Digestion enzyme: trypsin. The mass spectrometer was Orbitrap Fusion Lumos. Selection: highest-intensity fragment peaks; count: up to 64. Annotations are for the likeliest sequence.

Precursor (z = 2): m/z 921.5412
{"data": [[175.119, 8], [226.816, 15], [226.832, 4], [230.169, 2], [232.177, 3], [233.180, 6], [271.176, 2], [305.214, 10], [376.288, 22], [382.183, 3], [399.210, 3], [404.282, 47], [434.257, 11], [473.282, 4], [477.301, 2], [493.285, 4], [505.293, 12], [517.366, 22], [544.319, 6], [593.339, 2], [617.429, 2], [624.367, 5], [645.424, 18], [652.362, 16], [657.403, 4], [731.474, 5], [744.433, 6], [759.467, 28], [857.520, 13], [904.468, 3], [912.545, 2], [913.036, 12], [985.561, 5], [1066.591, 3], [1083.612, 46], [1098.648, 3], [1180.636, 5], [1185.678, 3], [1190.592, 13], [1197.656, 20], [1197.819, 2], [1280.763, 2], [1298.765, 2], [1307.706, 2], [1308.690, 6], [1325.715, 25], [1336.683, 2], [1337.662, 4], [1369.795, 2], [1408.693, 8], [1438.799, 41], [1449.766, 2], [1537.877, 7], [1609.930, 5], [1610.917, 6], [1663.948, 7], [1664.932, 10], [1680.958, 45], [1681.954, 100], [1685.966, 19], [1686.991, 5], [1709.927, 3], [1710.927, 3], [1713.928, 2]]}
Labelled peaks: y1 = 175.12, y2-NH3 = 271.18, intact tag = 305.21, a1 = 376.29, b1 = 404.28, y5 = 473.28, b2 = 517.37, y6 = 544.32, a3 = 617.43, b3 = 645.42, y7 = 657.40, a4 = 731.47, y8 = 744.43, b4 = 759.47, y9 = 857.52, p-NH3++ = 913.04, b6 = 985.56, y11-NH3 = 1066.59, y11 = 1083.61, b7 = 1098.65, y12-NH3 = 1180.64, b8 = 1185.68, y12 = 1197.66, b9 = 1298.77, y13-H2O = 1307.71, y13-NH3 = 1308.69, y13 = 1325.72, b10 = 1369.80, y14 = 1438.80
Leading candidate: [+304.2071]-VIQNPELSLAGGAIR (99%)
Mods: a TMTpro tag on the N-terminus; Monoisotopic mass: 1841.0695 Da; Precursor error: -0.9 ppm; Intensity explained: 53%; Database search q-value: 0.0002; Precursor neutral mass: 1841.068 Da; Residues whose order the peaks leave open: P5-E6, G11-I14
Likely co-fragmented peptide: [+304.2071]-EAFPGDVFYLHSR (2+, m/z 921.48): y3 = 399.21, b2 = 505.29, b3 = 652.36, y10 = 1190.59, y11 = 1337.66, y12 = 1408.69